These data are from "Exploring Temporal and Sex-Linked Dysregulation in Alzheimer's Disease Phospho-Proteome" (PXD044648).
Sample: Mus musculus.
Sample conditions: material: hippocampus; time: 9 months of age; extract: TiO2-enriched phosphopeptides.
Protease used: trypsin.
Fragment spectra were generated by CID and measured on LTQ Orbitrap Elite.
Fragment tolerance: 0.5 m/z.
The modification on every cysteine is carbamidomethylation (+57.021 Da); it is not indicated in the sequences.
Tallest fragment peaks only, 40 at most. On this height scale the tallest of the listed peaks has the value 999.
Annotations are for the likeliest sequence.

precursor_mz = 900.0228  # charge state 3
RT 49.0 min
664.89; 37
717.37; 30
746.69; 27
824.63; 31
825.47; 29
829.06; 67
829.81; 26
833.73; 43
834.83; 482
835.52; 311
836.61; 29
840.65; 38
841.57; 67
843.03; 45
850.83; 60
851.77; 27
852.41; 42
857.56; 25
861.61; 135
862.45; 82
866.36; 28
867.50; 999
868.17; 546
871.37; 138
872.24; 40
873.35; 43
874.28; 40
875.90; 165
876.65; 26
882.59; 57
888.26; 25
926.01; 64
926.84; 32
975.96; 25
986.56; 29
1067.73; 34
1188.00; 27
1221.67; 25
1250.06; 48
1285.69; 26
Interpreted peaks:
717.37	y8
867.50	precursor-98(3+)
975.96	y17(2+)
1221.67	y22(2+)
1250.06	y23(2+)
1285.69	y24(2+)
Best candidate: KAGPLGGS(ph)S(ph)YEEEEEEEGGGGGERK (0.60); alternatively KAGPLGGS(ph)SY(ph)EEEEEEEGGGGGERK (0.20); alternatively KAGPLGGSS(ph)Y(ph)EEEEEEEGGGGGERK (0.05)
These differ only in where the modification sits.
From protein: Nectin-1 (Nectin1, Q9JKF6)
Location: 426-450
Taxon: Mus musculus
Neutral mass: 2697.047 Da